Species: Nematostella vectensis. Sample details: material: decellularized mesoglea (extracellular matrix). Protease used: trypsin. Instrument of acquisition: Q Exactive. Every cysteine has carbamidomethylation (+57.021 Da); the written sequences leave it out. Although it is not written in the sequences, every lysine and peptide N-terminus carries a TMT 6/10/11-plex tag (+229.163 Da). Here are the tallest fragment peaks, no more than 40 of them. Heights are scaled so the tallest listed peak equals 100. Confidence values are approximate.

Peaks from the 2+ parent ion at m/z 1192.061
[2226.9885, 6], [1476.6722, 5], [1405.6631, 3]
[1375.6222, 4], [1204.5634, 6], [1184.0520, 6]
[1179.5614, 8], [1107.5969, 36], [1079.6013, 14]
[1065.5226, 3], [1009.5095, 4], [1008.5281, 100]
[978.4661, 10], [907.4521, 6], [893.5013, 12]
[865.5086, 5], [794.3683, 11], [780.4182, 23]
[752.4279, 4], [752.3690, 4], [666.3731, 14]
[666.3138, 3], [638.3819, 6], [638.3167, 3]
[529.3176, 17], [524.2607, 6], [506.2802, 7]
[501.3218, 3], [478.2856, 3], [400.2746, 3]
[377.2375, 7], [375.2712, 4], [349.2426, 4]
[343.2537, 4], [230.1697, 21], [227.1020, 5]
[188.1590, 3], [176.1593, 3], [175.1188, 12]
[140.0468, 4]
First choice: FECQITGNPEPEVEWYR
Estimated confidence: firm
Modified residues: only the fixed ones; Chemical formula: C104[13C]4H156N25[15N]O33S; Matched intensity: 32%; Cleavages seen: 12 of 16; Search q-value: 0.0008; Protein match: Obscurin (obscurin, I2G9D9); Protein's organism: Nematostella vectensis
Ion assignments:
m/z 230.1697: intact tag
m/z 175.1188: y1
m/z 794.3683: b4
m/z 978.4661: y7
m/z 1179.5614: b8
m/z 506.2802: b2
m/z 377.2375: b1
m/z 907.4521: b5
m/z 524.2607: y3
m/z 1204.5634: y9
m/z 1476.6722: y12
m/z 349.2426: a1
m/z 1375.6222: y11
m/z 752.3690: y5
m/z 478.2856: a2
m/z 638.3167: a3
m/z 666.3138: b3
m/z 1065.5226: b7
m/z 1405.6631: b10